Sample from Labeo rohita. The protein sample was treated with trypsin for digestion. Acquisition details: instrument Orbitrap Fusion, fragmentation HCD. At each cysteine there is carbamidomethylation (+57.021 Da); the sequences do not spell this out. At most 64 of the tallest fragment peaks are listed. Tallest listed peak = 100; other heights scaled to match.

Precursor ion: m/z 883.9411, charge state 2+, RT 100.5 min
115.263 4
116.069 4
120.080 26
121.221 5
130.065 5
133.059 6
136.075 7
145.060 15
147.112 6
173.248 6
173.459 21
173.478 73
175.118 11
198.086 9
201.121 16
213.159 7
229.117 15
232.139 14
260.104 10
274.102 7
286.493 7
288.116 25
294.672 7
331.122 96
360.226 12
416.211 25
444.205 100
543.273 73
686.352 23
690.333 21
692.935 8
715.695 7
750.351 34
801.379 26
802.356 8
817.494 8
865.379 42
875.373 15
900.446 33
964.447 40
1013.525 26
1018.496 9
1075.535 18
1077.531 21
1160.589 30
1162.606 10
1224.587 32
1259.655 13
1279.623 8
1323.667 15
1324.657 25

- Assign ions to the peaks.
  120.080  immonium F
145.060  b1
175.118  y1
198.086  b2-H2O
201.121  int(DI-CO)
213.159  int(IV)
229.117  int(DI)
232.139  y2
331.122  b3
360.226  int(IVF)
416.211  a4
444.205  b4
543.273  b5
686.352  y7-CH4SO
750.351  y7
801.379  y8-CH4SO
865.379  y8
900.446  y9-CH4SO
964.447  y9
1013.525  y10-CH4SO
1077.531  y10
1160.589  y11-CH4SO
1224.587  y11
1323.667  y12

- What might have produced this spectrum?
  (carb)-TADIVFLVDGSM(ox)NLGR
Probability: 0.90

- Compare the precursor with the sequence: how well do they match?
  The mass error is +0.4 ppm, as the calculated m/z is 883.9407.

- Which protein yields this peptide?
  Collagen alpha-3(VI) chain-like protein (ROHU_018803, A0A498NB91), residues 3451 to 3466 (other genes whose proteins hold it: 1).

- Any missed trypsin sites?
  None were missed.

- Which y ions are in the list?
  y1, y2, y7, y8, y9, y10, y11 and y12.